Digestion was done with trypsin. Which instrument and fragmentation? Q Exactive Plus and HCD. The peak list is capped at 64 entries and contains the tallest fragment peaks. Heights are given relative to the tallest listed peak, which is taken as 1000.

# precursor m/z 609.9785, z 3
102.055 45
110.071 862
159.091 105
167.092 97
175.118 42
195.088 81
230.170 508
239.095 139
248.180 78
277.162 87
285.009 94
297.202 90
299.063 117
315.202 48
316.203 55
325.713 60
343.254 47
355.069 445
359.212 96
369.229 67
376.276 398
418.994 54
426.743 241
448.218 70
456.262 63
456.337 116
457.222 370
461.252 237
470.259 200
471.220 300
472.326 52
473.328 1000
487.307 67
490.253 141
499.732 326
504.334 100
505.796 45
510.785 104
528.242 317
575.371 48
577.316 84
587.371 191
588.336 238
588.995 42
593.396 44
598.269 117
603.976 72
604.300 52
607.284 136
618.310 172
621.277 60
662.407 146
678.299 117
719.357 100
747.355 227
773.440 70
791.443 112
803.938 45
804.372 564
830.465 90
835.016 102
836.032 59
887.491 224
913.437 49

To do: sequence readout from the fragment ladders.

The uncharged mass of the precursor at m/z 609.9785 (3+) is 1826.914 Da.

The y ladder begins at 19.018 (water plus a proton) and is read from the C-terminus:
y1 376.276: +357.258 = K(+229.16)
y2 473.328: +97.052 = P
y3 587.371: +114.043 = N
y4 773.440: +186.069 = W
y5 830.465: +57.025 = G
y6 887.491: +57.026 = G
From the final y ion to the full peptide (MH+): 940.43 = an unassigned stretch

b series, N-terminal residue first, counted from a proton (1.007):
b1 359.212: +358.205 = E with the terminal +229.16
b2 490.253: +131.041 = M
b3 618.310: +128.057 = Q
b4 747.355: +129.045 = E
b5 804.372: +57.017 = G

Given the precursor mass, the b ion at 804.372 and the y ion at 887.491 break bonds that are 137.07 apart: H

Assigned peptide [TMT6plex]-EMQEGHGGWNPK[TMT6plex], theoretical mass 1826.914 Da.

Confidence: 99%
Peak annotations:
immonium E 102.055
immonium H 110.071
immonium W 159.091
internal GH-CO 167.092
internal GH 195.088
tag ion 230.170
b1 359.212
y1 376.276
b6(2+) 471.220
y2 473.328
b2 490.253
b7(2+) 499.732
b8(2+) 528.242
y3 587.371
precursor-H2O(3+) 603.976
precursor-NH3(3+) 604.300
b3 618.310
b9(2+) 621.277
b10(2+) 678.299
a4 719.357
b4 747.355
y4 773.440
b5 804.372
y5 830.465
y6 887.491